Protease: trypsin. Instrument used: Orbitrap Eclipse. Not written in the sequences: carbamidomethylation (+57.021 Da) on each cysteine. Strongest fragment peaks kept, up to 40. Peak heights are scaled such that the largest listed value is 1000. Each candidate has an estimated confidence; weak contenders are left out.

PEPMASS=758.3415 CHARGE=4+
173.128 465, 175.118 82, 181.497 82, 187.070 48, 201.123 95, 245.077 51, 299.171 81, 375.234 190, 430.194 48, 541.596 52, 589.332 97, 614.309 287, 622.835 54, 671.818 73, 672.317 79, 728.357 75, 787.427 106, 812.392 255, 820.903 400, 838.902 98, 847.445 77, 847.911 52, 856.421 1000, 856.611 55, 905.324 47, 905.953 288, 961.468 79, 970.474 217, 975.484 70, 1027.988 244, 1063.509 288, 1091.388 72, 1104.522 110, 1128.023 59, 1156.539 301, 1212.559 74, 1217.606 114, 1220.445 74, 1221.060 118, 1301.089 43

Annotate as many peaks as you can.
175.118 -> y1, 375.234 -> y3, 589.332 -> y5, 614.309 -> y10++, 671.818 -> y11++, 728.357 -> y12++, 820.903 -> y14++, 856.421 -> y15++, 905.953 -> y16++, 970.474 -> y17++, 1027.988 -> y18++, 1063.509 -> y19++, 1128.023 -> y20++, 1156.539 -> y21++, 1221.060 -> y22++, 1301.089 -> y23++, 201.123 -> b2, 430.194 -> b4, 905.324 -> b8, 1091.388 -> b10, 1220.445 -> b11, 812.392 -> y14-NH3++, 847.911 -> y15-NH3++, 961.468 -> y17-H2O++, 1212.559 -> y22-NH3++, 173.128 -> a2, 187.070 -> internal-EG, 245.077 -> internal-DE, 299.171 -> internal-VAQ, 672.317 -> y11++ isotope

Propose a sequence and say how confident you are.
TVDNCEGEADEVAQGLDTHREDVDVTR [secure]

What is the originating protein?
AP2 domain transcription factor AP2XII-1 (AP2XII1, S8EQW3), residues 1794 to 1820.

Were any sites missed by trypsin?
1, after R20.

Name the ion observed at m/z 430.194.
The ion b4 accounts for m/z 430.194: the first 4 residues (TVDN), charge 1+.